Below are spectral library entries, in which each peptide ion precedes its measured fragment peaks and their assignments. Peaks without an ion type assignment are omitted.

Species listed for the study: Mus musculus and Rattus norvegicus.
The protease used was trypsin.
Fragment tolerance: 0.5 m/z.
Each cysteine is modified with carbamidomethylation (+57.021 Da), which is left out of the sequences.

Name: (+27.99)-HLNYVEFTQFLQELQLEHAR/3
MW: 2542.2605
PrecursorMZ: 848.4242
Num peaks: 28
383.20 17 y3
393.28 13 b3
512.22 29 y4
556.24 29 b4
557.35 11 b4 iso1
618.88 14 y10²⁺
625.32 30 y5
637.32 12 b5-H2O
654.41 12 b10²⁺
655.36 14 b5
735.48 10 y6-H2O
753.31 47 y6
784.45 16 b6
807.05 12 y13²⁺
866.41 30 y7
880.70 34 y14²⁺
931.49 12 b7
945.19 94 y15²⁺
994.73 99 y16²⁺
1032.41 18 b8
1076.20 50 y17²⁺
1123.68 43 y9
1124.75 31 y9 iso1
1133.32 100 y18²⁺
1160.64 17 b9
1189.99 36 y19²⁺
1236.84 20 y10
1237.84 13 y10 iso1
Probability: 85%